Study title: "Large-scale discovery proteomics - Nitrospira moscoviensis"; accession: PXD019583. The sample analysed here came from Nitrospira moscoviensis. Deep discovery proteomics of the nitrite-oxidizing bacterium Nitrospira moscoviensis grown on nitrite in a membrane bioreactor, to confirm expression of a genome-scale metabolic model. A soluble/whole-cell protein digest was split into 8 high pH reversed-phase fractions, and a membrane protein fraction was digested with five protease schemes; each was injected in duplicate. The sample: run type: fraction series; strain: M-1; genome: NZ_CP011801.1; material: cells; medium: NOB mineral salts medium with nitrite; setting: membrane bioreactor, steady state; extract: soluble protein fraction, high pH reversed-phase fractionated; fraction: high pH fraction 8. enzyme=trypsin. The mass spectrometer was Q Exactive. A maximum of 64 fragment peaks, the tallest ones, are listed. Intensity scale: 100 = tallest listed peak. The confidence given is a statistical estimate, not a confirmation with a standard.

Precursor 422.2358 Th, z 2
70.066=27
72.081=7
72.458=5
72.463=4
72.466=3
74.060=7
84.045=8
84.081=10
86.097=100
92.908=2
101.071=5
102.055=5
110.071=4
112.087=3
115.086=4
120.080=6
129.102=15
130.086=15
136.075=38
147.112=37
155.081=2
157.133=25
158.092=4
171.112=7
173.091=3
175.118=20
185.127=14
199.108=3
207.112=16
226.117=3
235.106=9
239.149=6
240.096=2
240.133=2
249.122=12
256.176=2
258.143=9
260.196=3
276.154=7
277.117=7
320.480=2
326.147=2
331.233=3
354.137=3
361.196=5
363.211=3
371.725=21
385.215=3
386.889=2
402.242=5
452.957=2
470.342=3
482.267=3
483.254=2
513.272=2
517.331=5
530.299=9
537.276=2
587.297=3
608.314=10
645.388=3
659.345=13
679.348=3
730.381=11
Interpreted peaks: y1 +R 175.12; y3 +NI 402.24; y4 +Q 530.30; y5 +E 659.35; y6 +A 730.38; b2 +LA 185.13; y1-NH3 158.09; y3-NH3 385.22; y4-NH3 513.27; a2 157.13; immonium E-H2O 84.05; immonium L/I 86.10; immonium Q 101.07; immonium E 102.06; immonium R-NH3 112.09
Best hit: LAEQNIR
Match probability: 99%
Modifications: none
Molecular formula: C35H62N12O12
Calculated monoisotopic mass: 842.4610 Da
Explained intensity: 39%
Cleavages seen: 5 of 6
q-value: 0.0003
Taxon: Nitrospira moscoviensis
Neutral mass: 842.457 Da
Order not fixed by the main ion series: N5-I6